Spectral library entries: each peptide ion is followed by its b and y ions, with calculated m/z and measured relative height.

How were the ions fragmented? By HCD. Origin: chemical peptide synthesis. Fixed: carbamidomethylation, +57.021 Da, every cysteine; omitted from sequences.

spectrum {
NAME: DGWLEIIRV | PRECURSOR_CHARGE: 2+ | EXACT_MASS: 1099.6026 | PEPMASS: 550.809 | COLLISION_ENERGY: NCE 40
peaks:
118.086,1 [y1] 173.056,6 [b2] 274.187,17 [y2] 359.135,28 [b3] 387.271,21 [y3]
472.219,5 [b4] 492.269,1 [b8²⁺] 500.355,46 [y4] 601.262,2 [b5] 629.398,100 [y5]
742.482,85 [y6] 928.561,5 [y7] 985.583,3 [y8]
}

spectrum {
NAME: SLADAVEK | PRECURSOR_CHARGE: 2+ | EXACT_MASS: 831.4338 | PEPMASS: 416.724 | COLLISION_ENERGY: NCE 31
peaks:
147.113,14 [y1] 201.123,33 [b2] 276.155,17 [y2] 373.208,2 [y7²⁺] 375.224,8 [y3]
446.261,18 [y4] 458.225,3 [b5] 561.288,17 [y5] 632.325,100 [y6] 745.409,4 [y7]
}

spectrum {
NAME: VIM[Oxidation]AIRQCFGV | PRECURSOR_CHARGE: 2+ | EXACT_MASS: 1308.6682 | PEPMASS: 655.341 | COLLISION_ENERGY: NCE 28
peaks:
118.086,12 [y1] 175.108,21 [y2] 213.160,66 [b2] 322.176,16 [y3] 360.195,60 [b3]
431.232,37 [b4] 482.207,9 [y4] 494.757,12 [b8²⁺] 549.265,7 [y9²⁺] 596.802,10 [b10²⁺]
605.807,14 [y10²⁺] 700.417,17 [b6] 766.366,67 [y6] 828.476,16 [b7] 879.451,37 [y7]
950.488,94 [y8] 988.507,30 [b8] 1097.523,100 [y9] 1135.575,8 [b9] 1192.597,11 [b10]
}

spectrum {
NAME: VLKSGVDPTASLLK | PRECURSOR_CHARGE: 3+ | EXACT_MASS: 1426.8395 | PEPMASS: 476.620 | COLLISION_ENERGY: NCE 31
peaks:
147.113,55 [y1] 187.144,5 [y3²⁺] 213.160,28 [b2] 260.197,35 [y2] 341.255,3 [b3]
350.205,11 [b7²⁺] 365.229,91 [y7²⁺] 373.281,8 [y3] 422.742,3 [y8²⁺] 428.287,8 [b4]
460.313,28 [y4] 485.308,15 [b5] 531.350,66 [y5] 584.377,17 [b6] 608.351,47 [y12²⁺]
632.398,68 [y6] 664.893,18 [y13²⁺] 699.404,44 [b7] 729.451,100 [y7] 844.477,15 [y8]
1000.567,7 [y10] 1087.599,30 [y11]
}

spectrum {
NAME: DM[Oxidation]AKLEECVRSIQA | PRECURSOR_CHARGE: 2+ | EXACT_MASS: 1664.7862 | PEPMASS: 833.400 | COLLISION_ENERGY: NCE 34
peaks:
218.114,12 [y2] 263.070,92 [b2] 331.198,1 [y3] 334.107,41 [b3] 462.202,8 [b4]
574.331,22 [y5] 575.286,15 [b5] 602.803,1 [y10²⁺] 624.789,5 [b10²⁺] 666.851,32 [y11²⁺]
668.305,7 [b11²⁺] 673.399,10 [y6] 702.369,16 [y12²⁺] 704.328,6 [b6] 724.847,7 [b12²⁺]
775.887,9 [y13²⁺] 788.877,8 [b13²⁺] 833.430,98 [y7] 962.472,45 [y8] 1091.515,92 [y9]
1204.599,100 [y10] 1332.694,13 [y11] 1403.731,8 [y12]
}

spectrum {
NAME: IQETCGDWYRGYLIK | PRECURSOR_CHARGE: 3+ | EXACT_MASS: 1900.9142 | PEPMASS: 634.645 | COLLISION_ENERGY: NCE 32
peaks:
147.113,66 [y1] 242.150,28 [b2] 260.197,41 [y2] 373.281,9 [y3] 607.322,8 [y9²⁺]
635.833,23 [y10²⁺] 715.848,27 [y11²⁺] 766.372,41 [y12²⁺] 821.870,39 [b13²⁺] 830.893,100 [y13²⁺]
894.922,23 [y14²⁺]
}

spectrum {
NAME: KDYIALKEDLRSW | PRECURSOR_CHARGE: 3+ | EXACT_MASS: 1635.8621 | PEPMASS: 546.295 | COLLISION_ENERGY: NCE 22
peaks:
205.097,100 [y1] 244.129,7 [b2] 292.129,16 [y2] 403.196,7 [y6²⁺] 448.230,9 [y3]
467.243,15 [y7²⁺] 481.271,14 [b8²⁺] 520.277,5 [b4] 523.785,8 [y8²⁺] 538.785,29 [b9²⁺]
559.304,16 [y9²⁺] 561.314,34 [y4] 591.314,13 [b5] 615.846,7 [y10²⁺] 676.341,19 [y5]
697.377,28 [y11²⁺] 704.398,28 [b6] 754.891,62 [y12²⁺] 805.384,29 [y6] 933.479,8 [y7]
}